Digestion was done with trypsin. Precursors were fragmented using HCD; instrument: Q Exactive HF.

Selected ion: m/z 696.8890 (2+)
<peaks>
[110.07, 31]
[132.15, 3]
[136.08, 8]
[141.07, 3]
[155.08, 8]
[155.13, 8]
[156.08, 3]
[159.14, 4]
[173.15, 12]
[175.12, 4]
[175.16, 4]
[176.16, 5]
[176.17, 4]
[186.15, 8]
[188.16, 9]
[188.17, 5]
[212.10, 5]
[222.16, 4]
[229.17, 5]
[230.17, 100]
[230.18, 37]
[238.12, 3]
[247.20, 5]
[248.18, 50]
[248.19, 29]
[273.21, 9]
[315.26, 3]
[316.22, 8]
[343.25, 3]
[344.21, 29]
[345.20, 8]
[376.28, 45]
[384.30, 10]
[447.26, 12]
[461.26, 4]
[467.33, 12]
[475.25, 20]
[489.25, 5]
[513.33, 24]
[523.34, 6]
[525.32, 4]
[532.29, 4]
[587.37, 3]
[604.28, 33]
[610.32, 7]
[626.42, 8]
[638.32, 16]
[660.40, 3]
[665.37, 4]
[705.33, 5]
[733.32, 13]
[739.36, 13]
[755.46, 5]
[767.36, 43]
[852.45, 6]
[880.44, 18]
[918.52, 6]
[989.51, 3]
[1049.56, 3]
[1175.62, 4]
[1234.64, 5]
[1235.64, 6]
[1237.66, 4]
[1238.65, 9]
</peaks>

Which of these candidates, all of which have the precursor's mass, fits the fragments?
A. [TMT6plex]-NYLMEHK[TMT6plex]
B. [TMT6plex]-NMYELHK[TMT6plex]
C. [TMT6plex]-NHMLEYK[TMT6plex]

B fits best.

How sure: confident
Assignments:
- y1, 376.28
- y2, 513.33
- y3, 626.42
- y4, 755.46
- y5, 918.52
- y6, 1049.56
- b1, 344.21
- b2, 475.25
- b3, 638.32
- b4, 767.36
- b5, 880.44
- a1, 316.22
- a2, 447.26
- a3, 610.32
- a4, 739.36
- a5, 852.45
- H immonium, 110.07
- Y immonium, 136.08
- cleaved tag, 230.17